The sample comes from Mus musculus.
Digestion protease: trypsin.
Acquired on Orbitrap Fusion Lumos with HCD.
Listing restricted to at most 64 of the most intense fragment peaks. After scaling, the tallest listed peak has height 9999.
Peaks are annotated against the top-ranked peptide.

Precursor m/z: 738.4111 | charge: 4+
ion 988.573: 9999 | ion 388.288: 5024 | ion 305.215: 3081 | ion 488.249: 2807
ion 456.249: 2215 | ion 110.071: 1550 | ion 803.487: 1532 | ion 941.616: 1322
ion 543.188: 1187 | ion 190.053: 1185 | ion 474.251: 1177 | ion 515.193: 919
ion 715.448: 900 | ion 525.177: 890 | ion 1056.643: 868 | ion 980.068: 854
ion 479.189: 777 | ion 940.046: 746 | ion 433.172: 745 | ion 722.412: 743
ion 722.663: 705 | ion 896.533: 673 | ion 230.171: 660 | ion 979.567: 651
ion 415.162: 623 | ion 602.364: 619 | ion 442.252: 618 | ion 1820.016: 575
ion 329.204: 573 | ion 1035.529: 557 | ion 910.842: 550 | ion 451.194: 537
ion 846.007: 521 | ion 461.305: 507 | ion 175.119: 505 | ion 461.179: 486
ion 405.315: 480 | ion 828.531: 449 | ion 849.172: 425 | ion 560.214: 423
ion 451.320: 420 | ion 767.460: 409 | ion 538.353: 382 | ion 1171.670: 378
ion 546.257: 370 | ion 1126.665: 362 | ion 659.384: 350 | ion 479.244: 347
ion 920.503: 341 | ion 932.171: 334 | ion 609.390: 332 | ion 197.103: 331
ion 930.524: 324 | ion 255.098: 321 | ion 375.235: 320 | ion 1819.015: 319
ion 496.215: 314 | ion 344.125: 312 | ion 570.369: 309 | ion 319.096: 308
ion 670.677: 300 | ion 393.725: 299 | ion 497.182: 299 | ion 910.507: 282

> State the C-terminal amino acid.
R = arginine.

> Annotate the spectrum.
175.119 = y1+ +R, 375.235 = y3+ +IS, 602.364 = y5+ +NI, 715.448 = y6+ +L, 828.531 = y7+ +I, 941.616 = y8+ +L, 1056.643 = y9+ +D, 1171.670 = y10+ +D, 846.007 = y12++ +SK[+304.2071], 896.533 = y13++ +T, 940.046 = y14++ +S, 988.573 = y15++ +P, 659.384 = y15+++, 803.487 = y16+++ +K[+304.2071], 849.172 = y17+++ +H, 190.053 = b1+ +[+42.0106]-M[+15.9949], 319.096 = b2+ +E, 543.188 = b4+ +SH, 488.249 = b5++ +K[+304.2071], 670.677 = b12+++, 979.567 = y15-H2O++, 980.068 = y15-NH3++, 255.098 = b2-CH4SO+, 479.189 = b4-CH4SO+, 525.177 = b4-H2O+, 479.244 = b5-H2O++, 515.193 = a4+, 722.412 = p-CH4SO++++, 570.369 = internal-HK[+304.2071], 920.503 = internal-PSTSK[+304.2071]D, 110.071 = H immonium, 305.215 = intact tag, 722.663 = p-CH4SO++++ isotope

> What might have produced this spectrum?
[+42.0106]-M[+15.9949]ESHK[+304.2071]PSTSK[+304.2071]DDLILNIISR (99%)

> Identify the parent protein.
Transmembrane protein 126A (Tmem126a, Q9D8Y1), residues 1 to 20.